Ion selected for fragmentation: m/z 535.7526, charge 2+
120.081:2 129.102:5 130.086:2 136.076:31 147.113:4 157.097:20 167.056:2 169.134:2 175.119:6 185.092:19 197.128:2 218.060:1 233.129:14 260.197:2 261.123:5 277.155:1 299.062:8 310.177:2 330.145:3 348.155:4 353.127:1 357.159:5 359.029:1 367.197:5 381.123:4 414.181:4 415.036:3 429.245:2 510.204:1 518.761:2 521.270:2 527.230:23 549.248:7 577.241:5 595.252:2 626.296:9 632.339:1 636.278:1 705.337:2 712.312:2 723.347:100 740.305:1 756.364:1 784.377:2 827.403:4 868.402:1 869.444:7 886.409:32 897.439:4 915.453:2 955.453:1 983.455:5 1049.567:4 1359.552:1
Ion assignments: 147.113 -> y1; 310.177 -> y2; 367.197 -> y3; 527.230 -> y4; 626.296 -> y5; 723.347 -> y6; 886.409 -> y7; 983.455 -> y8; 185.092 -> b2; 348.155 -> b3; 129.102 -> y1-H2O; 130.086 -> y1-NH3; 510.204 -> y4-NH3; 330.145 -> b3-H2O; 157.097 -> a2; 169.134 -> int(PV-CO); 197.128 -> int(PV); 218.060 -> int(C(+57.02)G); 233.129 -> int(PY-CO); 261.123 -> int(PY); 357.159 -> int(PVC(+57.02)); 381.123 -> int(C(+57.02)GY); 414.181 -> int(PVC(+57.02)G); 577.241 -> int(PVC(+57.02)GY); 136.076 -> imm Y
Leading candidate: SPYPVC(+57.02)GYK - 99%
Modifications: carbamidomethylation on C6
Formula: C49H71N11O14S
Calculated mass: 1069.4903 Da
Bonds covered: 8 of 8
Observed mass: 1069.491 Da
Order taken from the database: none

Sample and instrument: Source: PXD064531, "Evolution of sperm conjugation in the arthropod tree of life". The sample: organism: Cuerna striata; material: spermatostyles (pooled from several males); extract: SDS-PAGE gel slice, in-gel tryptic digest; fraction: gel slice 4. Protease: trypsin. MS instrument: Orbitrap Fusion Lumos.